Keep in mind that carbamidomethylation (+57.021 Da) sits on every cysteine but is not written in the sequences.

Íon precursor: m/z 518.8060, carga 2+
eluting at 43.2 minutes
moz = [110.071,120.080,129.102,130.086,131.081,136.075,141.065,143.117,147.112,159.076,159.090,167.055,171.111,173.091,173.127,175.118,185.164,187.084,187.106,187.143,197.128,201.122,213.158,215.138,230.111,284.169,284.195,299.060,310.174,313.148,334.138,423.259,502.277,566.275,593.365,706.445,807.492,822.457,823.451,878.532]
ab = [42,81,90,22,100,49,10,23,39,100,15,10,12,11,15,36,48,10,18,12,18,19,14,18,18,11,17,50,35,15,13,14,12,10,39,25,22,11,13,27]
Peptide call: SAATIGLLYK [near certain]
Elemental formula: C48H81N11O14; Monoisotopic mass: 1035.5964 Da; Error: +1.0 ppm; Matched intensity: 63%; Taxon: Phaeodactylum tricornutum; Precursor neutral mass: 1035.597 Da; Residues the ladder does not order: S1-A2, G6-L7
Marked peaks: y(1)-H2O (129.102) | y(1)-NH3 (130.086) | a(2) (131.081) | imm Y (136.075) | b(2)-H2O (141.065) | internal IG-CO (143.117) | y(1) (147.112) | b(2) (159.076) | internal IG (171.111) | internal AT (173.091) | internal TI-CO (187.143) | internal TI-H2O (197.128) | internal TI (215.138) | b(3) (230.111) | internal IGL (284.195) | y(2) (310.174) | b(4)-H2O (313.148) | y(3) (423.259) | y(5) (593.365) | y(6) (706.445) | y(7) (807.492) | y(8) (878.532)

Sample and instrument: Organism of origin: Phaeodactylum tricornutum. Recorded for this sample: material: cells. The proteins had been digested by trypsin. Instrument: Q Exactive Plus.